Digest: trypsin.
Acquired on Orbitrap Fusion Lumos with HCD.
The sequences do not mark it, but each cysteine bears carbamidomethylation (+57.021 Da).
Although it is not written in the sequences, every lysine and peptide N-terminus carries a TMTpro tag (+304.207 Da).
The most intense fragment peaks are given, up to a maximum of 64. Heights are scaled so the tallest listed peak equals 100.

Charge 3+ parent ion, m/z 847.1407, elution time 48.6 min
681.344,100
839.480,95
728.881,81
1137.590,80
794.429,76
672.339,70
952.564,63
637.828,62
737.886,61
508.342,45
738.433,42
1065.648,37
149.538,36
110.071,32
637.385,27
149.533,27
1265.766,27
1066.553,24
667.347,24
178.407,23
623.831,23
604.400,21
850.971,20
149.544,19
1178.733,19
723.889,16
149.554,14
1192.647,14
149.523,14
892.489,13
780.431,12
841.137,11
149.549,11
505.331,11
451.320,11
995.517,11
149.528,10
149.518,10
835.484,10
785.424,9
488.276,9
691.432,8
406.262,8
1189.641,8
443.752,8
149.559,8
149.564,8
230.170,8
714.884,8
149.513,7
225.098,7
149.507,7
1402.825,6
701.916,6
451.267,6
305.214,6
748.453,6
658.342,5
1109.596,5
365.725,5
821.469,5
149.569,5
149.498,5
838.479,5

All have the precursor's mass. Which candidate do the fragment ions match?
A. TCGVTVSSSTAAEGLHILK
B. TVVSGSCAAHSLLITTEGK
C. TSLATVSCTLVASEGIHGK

Option B. Totals of matched b and y ions: 2 for A, 25 for B and 3 for C.

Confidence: secure
Marked peaks: imm(H) at 110.071 | int HS at 225.098 | tag ion at 305.214 | b1 at 406.262 | int HSLL at 451.267 | y1 at 451.320 | b2 at 505.331 | y2 at 508.342 | b3 at 604.400 | y3 at 637.385 | b10^2+ at 637.828 | b11-H2O^2+ at 672.339 | b11^2+ at 681.344 | b4 at 691.432 | y10^2+ at 701.916 | b12-H2O^2+ at 728.881 | b12^2+ at 737.886 | y4 at 738.433 | b5 at 748.453 | b13-H2O^2+ at 785.424 | b13^2+ at 794.429 | y5-H2O at 821.469 | b6 at 835.484 | y5 at 839.480 | precursor-H2O^3+ at 841.137 | b14^2+ at 850.971 | b15-H2O^2+ at 892.489 | y6 at 952.564 | b7 at 995.517 | y7 at 1065.648 | b8 at 1066.553 | a9 at 1109.596 | b9 at 1137.590 | y8 at 1178.733 | y9 at 1265.766 | y10 at 1402.825